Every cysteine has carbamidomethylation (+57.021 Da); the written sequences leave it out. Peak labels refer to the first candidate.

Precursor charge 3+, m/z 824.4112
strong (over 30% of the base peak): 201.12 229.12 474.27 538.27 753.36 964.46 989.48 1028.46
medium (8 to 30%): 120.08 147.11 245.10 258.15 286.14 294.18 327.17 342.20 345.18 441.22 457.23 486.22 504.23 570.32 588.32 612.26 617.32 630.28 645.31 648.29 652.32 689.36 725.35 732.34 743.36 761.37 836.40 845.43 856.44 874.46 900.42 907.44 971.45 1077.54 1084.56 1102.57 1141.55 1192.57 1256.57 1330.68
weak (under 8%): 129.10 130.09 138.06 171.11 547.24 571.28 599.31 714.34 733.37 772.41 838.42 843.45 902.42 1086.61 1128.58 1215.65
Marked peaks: 147.11 (y1 +K) | 294.18 (y2 +F) | 441.22 (y3 +M(ox)) | 538.27 (y4 +P) | 652.32 (y5 +N) | 753.36 (y6 +T) | 486.22 (y8++ +AM(ox)) | 1028.46 (y9 +G) | 1141.55 (y10 +L) | 571.28 (y10++) | 1256.57 (y11 +D) | 258.15 (b3 +SGL) | 345.18 (b4 +S) | 547.24 (b6 +SD) | 648.29 (b7 +T) | 761.37 (b8 +L) | 874.46 (b9 +L) | 989.48 (b10 +D) | 1102.57 (b11 +I) | 1215.65 (b12 +L) | 1330.68 (b13 +D) | 129.10 (y1-H2O) | 130.09 (y1-NH3) | 474.27 (y4-CH4SO) | 588.32 (y5-CH4SO) | 689.36 (y6-CH4SO) | 836.40 (y7-CH4SO) | 907.44 (y8-CH4SO) | 964.46 (y9-CH4SO) | 1077.54 (y10-CH4SO) | 1192.57 (y11-CH4SO) | 327.17 (b4-H2O) | 630.28 (b7-H2O) | 743.36 (b8-H2O) | 856.44 (b9-H2O) | 1084.56 (b11-H2O) | 171.11 (internal-GL) | 201.12 (internal-LS) | 229.12 (internal-LD) | 245.10 (internal-PM(ox)) | 286.14 (internal-DLG) | 342.20 (internal-LLD) | 457.23 (internal-DILD) | 120.08 (imm(F))
Best match: SGLSSDTLLDILDLGAM(ox)TNPM(ox)FK
Confidence: 99%
Not ruled out: none
Mods: oxidation on M17 and oxidation on M21
Chemical formula: C106H175N25O38S2
Calculated mass: 2470.1971 Da
Share of listed intensity explained: 81%
Cleavages seen: 18 of 22
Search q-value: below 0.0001

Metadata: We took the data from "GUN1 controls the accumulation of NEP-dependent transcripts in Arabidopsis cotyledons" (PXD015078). Sample from Arabidopsis thaliana. Sample conditions: strain: Col-0; genotype: wild type; material: seedlings (cotyledons); treatment: none (no lincomycin); time: 6 days after sowing; extract: soluble protein fraction. The enzyme used for digestion was trypsin. Instrument of acquisition: Q Exactive.